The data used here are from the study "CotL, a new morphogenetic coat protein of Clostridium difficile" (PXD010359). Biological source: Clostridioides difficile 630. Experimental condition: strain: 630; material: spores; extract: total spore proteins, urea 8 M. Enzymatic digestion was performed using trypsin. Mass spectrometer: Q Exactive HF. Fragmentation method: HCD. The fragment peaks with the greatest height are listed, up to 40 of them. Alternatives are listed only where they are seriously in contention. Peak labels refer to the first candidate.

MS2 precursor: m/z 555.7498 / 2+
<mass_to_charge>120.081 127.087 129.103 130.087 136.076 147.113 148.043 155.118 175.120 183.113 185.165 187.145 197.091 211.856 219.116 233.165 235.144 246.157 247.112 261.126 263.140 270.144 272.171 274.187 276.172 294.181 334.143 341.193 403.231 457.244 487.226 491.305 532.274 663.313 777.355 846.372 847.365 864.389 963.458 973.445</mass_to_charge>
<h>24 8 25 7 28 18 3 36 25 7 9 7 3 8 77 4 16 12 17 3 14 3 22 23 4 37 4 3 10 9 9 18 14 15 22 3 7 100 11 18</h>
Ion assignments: y1 at 175.120; y2 at 274.187; y3 at 403.231; y4 at 532.274; y5 at 663.313; y6 at 777.355; y7 at 864.389; y8 at 963.458; b2 at 247.112; b3 at 334.143; y7-H2O at 846.372; y7-NH3 at 847.365; b2-CH4SO at 183.113; b3-CH4SO at 270.144; a2 at 219.116
Sequence: M(ox)VSNMEEVR [99%]
PTMs: oxidation on M1
Molecular formula: C43H75N13O17S2
Bond coverage: 8 of 8
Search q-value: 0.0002
Protein: Glutamine--fructose-6-phosphate aminotransferase [isomerizing] (glmS, Q18CK9)
Position in protein: 531-539
Taxon: Clostridioides difficile
Residues the ladder does not order: none